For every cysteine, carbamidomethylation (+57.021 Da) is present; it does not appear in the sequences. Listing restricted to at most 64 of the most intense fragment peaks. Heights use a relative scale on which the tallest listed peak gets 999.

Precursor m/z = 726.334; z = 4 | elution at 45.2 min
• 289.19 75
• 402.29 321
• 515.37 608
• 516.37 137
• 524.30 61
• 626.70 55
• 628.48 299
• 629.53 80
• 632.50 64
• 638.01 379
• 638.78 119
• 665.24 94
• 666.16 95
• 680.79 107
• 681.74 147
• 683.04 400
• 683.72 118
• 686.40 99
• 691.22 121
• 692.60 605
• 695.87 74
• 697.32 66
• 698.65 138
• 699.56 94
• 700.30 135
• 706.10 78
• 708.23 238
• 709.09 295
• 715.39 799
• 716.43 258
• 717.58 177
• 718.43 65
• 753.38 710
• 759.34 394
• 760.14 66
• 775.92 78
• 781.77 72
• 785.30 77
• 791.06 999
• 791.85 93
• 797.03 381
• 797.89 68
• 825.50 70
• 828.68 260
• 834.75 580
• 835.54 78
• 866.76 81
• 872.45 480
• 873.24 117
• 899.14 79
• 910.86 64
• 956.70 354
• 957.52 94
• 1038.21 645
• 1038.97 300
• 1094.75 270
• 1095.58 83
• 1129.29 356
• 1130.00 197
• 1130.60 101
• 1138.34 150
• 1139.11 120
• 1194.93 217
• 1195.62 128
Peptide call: CCTKPESE[+14.0157]RM[+15.9949]PCTEDYLSLILNR
Match probability: 30%
Alternative assignments: CCTKPE[+14.0157]SERM[+15.9949]PCTEDYLSLILNR [20%]; CCTKPESER[+14.0157]M[+15.9949]PCTEDYLSLILNR [15%]; CCTKPESERM[+15.9949]PCTE[+14.0157]DYLSLILNR [10%]
Precursor neutral mass: 2901.307 Da
Fragment assignments, assuming the first:
mz,ion
715.39,y6
1038.21,b16^2+
515.37,y4
692.60,b16^3+
834.75,b13^2+ or b20^3+
872.45,b21^3+
759.34,b18^3+ or b6-NH3
797.03,b19^3+
638.01,b15^3+
956.70,b15^2+
402.29,y3
628.48,y5
1094.75,b17^2+
716.43,y6 isotope
1194.93,b19^2+
1138.34,b18^2+
516.37,y4 isotope
680.79,y16^3+
629.53,y5 isotope
899.14,b14^2+
785.30,y19^3+
289.19,y2
825.50,b13-H2O^2+

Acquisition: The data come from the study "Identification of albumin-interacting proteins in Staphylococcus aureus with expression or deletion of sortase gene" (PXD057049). The sample was taken from Staphylococcus aureus. Recorded for this sample: genotype: srtA deletion; treatment: albumin bait; extract: albumin pull-down. Protease: trypsin. Precursors were fragmented using CID; instrument: LTQ Orbitrap Elite. Fragment tolerance: 0.5 m/z.